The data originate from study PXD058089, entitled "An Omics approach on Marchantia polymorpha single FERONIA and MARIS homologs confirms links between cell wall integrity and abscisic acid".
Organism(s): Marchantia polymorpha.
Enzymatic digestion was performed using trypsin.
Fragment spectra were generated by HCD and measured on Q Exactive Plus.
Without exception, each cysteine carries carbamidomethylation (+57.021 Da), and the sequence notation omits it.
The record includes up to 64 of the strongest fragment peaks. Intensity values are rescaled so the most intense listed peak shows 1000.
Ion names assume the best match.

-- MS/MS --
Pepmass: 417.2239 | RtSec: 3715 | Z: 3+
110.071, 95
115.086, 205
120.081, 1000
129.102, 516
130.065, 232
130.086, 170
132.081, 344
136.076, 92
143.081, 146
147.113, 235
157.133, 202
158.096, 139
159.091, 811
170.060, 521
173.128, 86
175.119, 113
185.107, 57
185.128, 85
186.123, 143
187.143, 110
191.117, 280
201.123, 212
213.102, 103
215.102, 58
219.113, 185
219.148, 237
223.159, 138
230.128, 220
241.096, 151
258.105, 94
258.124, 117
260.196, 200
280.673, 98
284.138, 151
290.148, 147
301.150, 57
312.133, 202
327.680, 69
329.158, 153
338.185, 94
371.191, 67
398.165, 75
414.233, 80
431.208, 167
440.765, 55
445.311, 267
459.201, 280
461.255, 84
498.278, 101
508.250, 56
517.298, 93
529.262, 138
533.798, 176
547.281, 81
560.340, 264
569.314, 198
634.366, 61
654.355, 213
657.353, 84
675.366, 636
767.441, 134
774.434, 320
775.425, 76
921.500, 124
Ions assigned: 147.113 y1, 260.196 y2, 445.311 y4, 223.159 y4^2, 560.340 y5, 280.673 y5^2, 675.366 y6, 338.185 y6^2, 774.434 y7, 921.500 y8, 461.255 y8^2, 258.124 b2, 329.158 b3, 129.102 y1-H2O, 130.086 y1-NH3, 657.353 y6-H2O, 230.128 a2, 115.086 int. AA-CO, 143.081 int. AA, 186.123 int. GK, 191.117 int. AF-CO, 215.102 int. VD, 219.113 int. AF, 290.148 int. AAF, 301.150 int. DGK, 414.233 int. DGKI, 120.081 imm. F, 159.091 imm. W
Possible identities: {"WAAFVDDGKIK": "99%"}
Modified residues: none; Molecular formula: C59H88N14O16; Precursor error: -0.3 ppm; From protein: Glutaredoxin-dependent peroxiredoxin (AXG93_3217s1600, A0A176VXN0); Protein positions: 192-202
Further peaks fit a co-eluting peptide: IAADLLHEQLK, charge 3, m/z 417.57; its peaks: 185.128 b2, 371.191 b4, 517.298 y4, 654.355 y5, 767.441 y6